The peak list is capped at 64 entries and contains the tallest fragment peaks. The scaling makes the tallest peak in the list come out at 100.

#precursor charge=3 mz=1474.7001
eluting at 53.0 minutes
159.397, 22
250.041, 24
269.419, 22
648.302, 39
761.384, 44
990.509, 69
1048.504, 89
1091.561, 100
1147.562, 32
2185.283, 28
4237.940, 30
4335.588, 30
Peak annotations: 648.302 = y(5) | 761.384 = y(6) | 990.509 = b(6) | 1048.504 = y(9) | 1091.561 = b(7) | 1147.562 = y(10)
Candidate: [TMTpro]-IEENAETPALEDSLSSPLESQQQC[Carbamidomethyl]WQVATDIENTER, probability 60%

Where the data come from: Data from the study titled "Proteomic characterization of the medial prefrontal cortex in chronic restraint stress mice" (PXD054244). Origin (species): Mus musculus. Medial prefrontal cortex lysed in SDS buffer with protease inhibitors, reduced with DTT, alkylated with iodoacetamide, acetone precipitated, digested, TMT labelled; LC-MS/MS on Orbitrap Fusion Lumos. Sample details: material: medial prefrontal cortex. The peptides result from digestion with trypsin. MS instrument: Orbitrap Fusion Lumos.